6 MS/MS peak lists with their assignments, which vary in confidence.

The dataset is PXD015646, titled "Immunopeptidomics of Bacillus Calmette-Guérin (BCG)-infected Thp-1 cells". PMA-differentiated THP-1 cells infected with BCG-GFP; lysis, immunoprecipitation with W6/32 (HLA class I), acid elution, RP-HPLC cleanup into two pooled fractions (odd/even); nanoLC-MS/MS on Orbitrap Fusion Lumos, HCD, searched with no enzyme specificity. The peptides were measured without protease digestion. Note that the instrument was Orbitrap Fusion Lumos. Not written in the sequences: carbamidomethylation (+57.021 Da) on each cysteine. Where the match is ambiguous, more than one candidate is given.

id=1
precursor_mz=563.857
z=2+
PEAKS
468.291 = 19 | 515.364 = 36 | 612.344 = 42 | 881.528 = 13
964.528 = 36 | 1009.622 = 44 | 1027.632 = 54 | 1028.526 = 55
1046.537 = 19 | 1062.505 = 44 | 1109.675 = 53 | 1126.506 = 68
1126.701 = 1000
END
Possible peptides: {"VLQRDLRKV": "high, 90%"}
Mods: none
Elemental formula: C49H91N17O13
Precursor neutral mass: 1125.699 Da
Residues the ladder does not order: L2-D5, L6-R7
Interpreted peaks: 515.364 y4; 612.344 b5; 881.528 b7; 1009.622 b8; 1027.632 y8; 1126.701 parent

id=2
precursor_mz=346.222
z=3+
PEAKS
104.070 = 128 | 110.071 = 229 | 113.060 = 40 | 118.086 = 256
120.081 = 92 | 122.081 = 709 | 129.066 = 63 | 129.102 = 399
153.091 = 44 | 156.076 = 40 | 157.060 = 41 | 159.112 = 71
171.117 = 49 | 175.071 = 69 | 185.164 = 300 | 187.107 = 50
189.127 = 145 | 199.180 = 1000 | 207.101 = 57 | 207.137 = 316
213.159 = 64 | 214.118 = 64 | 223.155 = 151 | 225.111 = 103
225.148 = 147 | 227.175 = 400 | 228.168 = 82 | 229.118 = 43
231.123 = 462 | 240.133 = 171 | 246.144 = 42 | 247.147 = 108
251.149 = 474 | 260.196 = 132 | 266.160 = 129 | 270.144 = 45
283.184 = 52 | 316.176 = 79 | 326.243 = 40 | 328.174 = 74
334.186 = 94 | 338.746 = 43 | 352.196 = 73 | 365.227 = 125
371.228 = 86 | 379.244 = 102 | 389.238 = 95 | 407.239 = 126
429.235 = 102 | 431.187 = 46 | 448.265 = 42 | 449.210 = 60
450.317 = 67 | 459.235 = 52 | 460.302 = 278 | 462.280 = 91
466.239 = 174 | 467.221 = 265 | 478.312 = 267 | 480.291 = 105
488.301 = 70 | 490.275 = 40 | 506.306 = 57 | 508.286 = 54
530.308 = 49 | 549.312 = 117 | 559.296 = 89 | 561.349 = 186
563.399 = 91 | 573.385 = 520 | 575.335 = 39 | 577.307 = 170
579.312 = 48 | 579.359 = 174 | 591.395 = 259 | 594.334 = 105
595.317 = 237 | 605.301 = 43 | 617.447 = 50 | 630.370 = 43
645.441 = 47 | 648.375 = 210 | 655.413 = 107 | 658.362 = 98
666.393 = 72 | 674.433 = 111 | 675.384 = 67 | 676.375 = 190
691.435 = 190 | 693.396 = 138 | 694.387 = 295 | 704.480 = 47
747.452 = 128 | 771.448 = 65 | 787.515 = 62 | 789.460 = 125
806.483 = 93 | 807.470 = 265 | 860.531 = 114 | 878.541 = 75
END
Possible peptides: {"ILVKHLTNV": "very high, 99%"}
Mods: none
Elemental formula: C48H85N13O12
Precursor neutral mass: 1035.644 Da
Residues the ladder does not order: K4-H5, T7-N8
Interpreted peaks: 110.071 H immonium; 118.086 y1; 199.180 a2; 214.118 y2-H2O; 227.175 b2; 326.243 b3; 334.186 int HLT-H2O; 352.196 int HLT; 365.227 int VKH; 379.244 int KHL; 429.235 y4-NH3; 466.239 int HLTN; 478.312 int LVKH; 480.291 int KHLT; 563.399 a5; 573.385 b5-H2O; 591.395 b5; 693.396 y6-H2O; 694.387 y6-NH3; 704.480 b6; 787.515 b7-H2O

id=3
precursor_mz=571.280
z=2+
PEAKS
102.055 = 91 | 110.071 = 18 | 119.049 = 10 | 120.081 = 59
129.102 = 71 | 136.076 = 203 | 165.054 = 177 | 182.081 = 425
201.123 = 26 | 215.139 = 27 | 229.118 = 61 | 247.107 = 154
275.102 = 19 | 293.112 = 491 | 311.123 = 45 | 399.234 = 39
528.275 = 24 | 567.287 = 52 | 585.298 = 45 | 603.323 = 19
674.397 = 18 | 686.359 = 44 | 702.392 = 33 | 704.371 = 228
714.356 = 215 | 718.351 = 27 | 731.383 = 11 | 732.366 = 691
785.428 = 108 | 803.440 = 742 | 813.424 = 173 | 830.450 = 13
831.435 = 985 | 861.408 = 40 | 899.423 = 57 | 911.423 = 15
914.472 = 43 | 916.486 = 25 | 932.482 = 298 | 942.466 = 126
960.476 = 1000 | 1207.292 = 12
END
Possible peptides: {"ELREGFVEY": "very high, 99%"}
Mods: none
Elemental formula: C52H76N12O17
Precursor neutral mass: 1140.545 Da
Residues the ladder does not order: E1-L2
Interpreted peaks: 102.055 a1; 120.081 F immonium; 136.076 Y immonium; 182.081 y1; 201.123 int VE-CO; 215.139 a2; 229.118 int VE; 293.112 y2-H2O; 311.123 y2; 399.234 b3; 528.275 b4; 567.287 b5-H2O; 585.298 b5; 704.371 a6; 714.356 b6-H2O; 732.366 b6; 803.440 a7; 813.424 b7-H2O; 831.435 b7; 899.423 y7; 932.482 a8; 942.466 b8-H2O; 960.476 b8

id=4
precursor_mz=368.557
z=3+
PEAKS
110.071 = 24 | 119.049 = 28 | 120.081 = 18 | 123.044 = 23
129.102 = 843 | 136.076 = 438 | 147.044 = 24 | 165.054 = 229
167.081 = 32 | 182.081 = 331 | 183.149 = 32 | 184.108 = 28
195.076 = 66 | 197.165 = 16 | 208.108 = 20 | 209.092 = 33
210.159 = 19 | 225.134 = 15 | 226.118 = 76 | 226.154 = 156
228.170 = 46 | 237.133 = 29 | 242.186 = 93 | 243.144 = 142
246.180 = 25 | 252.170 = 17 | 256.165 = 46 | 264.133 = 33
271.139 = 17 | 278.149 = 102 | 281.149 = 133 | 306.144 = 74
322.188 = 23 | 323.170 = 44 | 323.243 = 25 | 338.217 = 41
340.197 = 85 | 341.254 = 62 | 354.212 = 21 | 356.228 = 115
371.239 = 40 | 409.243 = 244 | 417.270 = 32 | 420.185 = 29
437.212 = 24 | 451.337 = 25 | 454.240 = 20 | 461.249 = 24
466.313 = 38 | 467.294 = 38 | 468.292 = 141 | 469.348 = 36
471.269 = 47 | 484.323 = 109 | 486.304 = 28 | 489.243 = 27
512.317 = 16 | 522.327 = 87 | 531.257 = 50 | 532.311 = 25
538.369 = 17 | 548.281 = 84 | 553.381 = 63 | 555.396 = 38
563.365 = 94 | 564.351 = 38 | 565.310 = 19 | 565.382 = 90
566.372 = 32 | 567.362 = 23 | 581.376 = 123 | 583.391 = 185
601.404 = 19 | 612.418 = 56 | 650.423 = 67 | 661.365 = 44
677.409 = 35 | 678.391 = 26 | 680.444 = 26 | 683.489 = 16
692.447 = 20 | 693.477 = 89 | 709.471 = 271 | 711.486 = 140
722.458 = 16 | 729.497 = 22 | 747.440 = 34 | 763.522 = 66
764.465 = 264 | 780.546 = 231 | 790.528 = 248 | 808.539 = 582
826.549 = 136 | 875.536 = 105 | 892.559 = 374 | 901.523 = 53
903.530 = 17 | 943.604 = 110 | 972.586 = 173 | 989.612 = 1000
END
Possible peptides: {"NPKNKIKVY": "very high, 99%"}
Mods: none
Elemental formula: C51H86N14O13
Precursor neutral mass: 1102.649 Da
Residues the ladder does not order: none
Interpreted peaks: 136.076 Y immonium; 182.081 y1; 184.108 a2; 195.076 b2-NH3; 281.149 y2; 322.188 b3-H2O; 323.170 b3-NH3; 340.197 b3; 341.254 int IKV; 356.228 int NKI; 371.239 int KNK; 409.243 y3; 437.212 b4-NH3; 454.240 b4; 468.292 int PKNK; 469.348 int KIKV; 484.323 int KNKI; 522.327 y4; 565.310 b5-NH3; 581.376 int PKNKI; 650.423 y5; 677.409 b6-H2O; 678.391 b6-NH3; 709.471 int PKNKIK; 747.440 y6-NH3; 764.465 y6; 875.536 y7-NH3; 892.559 y7; 972.586 y8-NH3; 989.612 y8

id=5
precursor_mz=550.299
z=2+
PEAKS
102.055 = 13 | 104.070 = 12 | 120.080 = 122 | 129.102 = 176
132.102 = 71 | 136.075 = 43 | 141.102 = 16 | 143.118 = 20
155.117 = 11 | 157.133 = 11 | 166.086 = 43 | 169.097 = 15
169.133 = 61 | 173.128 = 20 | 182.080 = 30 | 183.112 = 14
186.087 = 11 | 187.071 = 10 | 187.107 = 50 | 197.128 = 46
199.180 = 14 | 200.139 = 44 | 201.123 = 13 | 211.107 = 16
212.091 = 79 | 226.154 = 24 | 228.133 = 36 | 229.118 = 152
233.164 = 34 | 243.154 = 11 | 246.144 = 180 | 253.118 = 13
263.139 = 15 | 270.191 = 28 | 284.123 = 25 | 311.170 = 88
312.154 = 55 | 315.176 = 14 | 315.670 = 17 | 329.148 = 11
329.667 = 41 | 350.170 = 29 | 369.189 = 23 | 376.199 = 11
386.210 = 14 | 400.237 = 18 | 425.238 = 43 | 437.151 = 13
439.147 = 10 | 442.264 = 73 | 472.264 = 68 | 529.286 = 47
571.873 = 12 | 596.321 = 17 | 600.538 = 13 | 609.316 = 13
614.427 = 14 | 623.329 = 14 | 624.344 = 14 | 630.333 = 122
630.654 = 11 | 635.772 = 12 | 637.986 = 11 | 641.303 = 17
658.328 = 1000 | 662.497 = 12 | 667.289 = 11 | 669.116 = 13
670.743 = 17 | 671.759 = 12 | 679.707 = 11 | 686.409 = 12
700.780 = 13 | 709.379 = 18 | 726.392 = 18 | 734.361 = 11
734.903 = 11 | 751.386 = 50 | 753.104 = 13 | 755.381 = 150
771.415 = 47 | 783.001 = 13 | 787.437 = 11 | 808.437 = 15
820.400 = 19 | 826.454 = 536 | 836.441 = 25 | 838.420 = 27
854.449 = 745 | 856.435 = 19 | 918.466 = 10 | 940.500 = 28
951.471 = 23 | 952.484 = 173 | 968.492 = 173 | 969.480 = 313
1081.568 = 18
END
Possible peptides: {"KPM(ox)REPVQV": "high, 95%"}
Mods: oxidation on M3
Elemental formula: C47H82N14O14S
Precursor neutral mass: 1098.583 Da
Residues the ladder does not order: K1-P2, M3-R4, Q8-V9
Interpreted peaks: 102.055 E immonium; 169.133 int PV-CO; 197.128 int PV; 226.154 b2; 228.133 y2-H2O; 229.118 y2-NH3; 246.144 y2; 329.667 b5²⁺; 369.189 b6-H2O²⁺; 425.238 y4-NH3; 442.264 y4; 529.286 b4; 630.333 a5; 641.303 b5-NH3; 658.328 b5; 755.381 b6; 826.454 a7; 836.441 b7-H2O; 854.449 b7; 856.435 y7-H2O

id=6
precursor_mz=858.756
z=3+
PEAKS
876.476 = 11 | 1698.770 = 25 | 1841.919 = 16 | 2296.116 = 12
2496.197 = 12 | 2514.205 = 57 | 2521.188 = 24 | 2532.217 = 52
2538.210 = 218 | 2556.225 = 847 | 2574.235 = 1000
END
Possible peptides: {"FGPGKMDSRGEHRQDRRERPY": "low, 60%"}
Precursor neutral mass: 2573.246 Da
Interpreted peaks: 876.476 y6; 1698.770 b15; 1841.919 y14; 2296.116 b19; 2574.235 parent